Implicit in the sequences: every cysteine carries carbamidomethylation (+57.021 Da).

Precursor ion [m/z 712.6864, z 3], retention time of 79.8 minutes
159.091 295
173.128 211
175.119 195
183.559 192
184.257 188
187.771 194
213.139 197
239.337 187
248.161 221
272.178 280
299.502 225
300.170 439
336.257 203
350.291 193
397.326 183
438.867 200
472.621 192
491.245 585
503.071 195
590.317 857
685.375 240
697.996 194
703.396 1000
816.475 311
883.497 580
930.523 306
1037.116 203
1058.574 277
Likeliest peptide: IWCFGPDTTGANLLVDQTK (confidence 0.90)
Elemental formula: C95H146N24O30S; Intensity explained: 54%; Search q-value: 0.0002; Protein match: Elongation factor 2 (ASPBRDRAFT_400991, A0A1L9UWY7); Protein positions: 622-640; Species: Aspergillus brasiliensis; Precursor neutral mass: 2135.037 Da
Identified fragments:
- 159.091: W immonium
- 248.161: y2+
- 272.178: a2+
- 300.170: b2+
- 491.245: y4+
- 590.317: y5+
- 703.396: y6+
- 816.475: y7+
- 930.523: y8+
- 1058.574: y10+

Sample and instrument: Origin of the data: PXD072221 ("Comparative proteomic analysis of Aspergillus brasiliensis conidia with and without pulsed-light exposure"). Taxon: Aspergillus brasiliensis CBS 101740. The sample: strain: CBS 101740; material: conidia; treatment: untreated control; dose: 0 J/cm2. Proteolytic enzyme: trypsin. Spectra were acquired on Q Exactive HF.